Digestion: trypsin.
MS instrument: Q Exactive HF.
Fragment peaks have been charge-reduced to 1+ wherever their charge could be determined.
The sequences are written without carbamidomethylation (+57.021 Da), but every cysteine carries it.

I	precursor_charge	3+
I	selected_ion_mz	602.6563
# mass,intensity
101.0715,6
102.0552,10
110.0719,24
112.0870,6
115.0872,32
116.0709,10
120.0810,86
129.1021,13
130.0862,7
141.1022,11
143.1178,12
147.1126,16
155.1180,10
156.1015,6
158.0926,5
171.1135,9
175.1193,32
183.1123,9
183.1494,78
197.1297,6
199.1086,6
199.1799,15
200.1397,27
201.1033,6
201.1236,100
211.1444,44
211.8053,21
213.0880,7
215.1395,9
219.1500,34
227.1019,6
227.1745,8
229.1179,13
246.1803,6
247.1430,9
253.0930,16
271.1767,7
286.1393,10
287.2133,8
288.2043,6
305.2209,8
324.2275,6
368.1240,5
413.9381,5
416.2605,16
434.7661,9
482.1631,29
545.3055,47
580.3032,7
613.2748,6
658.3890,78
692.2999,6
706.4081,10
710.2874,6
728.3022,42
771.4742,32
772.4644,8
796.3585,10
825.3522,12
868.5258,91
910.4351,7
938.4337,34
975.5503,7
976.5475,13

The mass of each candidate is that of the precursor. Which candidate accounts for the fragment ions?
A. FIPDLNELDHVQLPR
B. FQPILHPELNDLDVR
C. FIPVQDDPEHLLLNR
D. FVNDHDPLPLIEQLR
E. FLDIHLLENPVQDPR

Choice D (FVNDHDPLPLIEQLR).

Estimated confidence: very high, 99%
Identified fragments:
| m/z | ion |
|---|---|
| 101.0715 | immonium Q |
| 102.0552 | immonium E |
| 110.0719 | immonium H |
| 112.0870 | immonium R-NH3 |
| 120.0810 | immonium F |
| 158.0926 | y(1)-NH3 |
| 175.1193 | y(1) |
| 183.1494 | PL-CO internal |
| 199.1799 | LI-CO internal |
| 211.1444 | PL internal |
| 213.0880 | DP internal |
| 219.1500 | a(2) |
| 227.1745 | LI internal |
| 247.1430 | b(2) |
| 253.0930 | DH internal |
| 271.1767 | y(2)-NH3 |
| 288.2043 | y(2) |
| 324.2275 | LPL internal |
| 416.2605 | y(3) |
| 434.7661 | y(7)++ |
| 482.1631 | NDHD internal |
| 545.3055 | y(4) |
| 613.2748 | b(5) |
| 658.3890 | y(5) |
| 710.2874 | b(6)-H2O |
| 728.3022 | b(6) |
| 771.4742 | y(6) |
| 825.3522 | b(7) |
| 868.5258 | y(7) |
| 938.4337 | b(8) |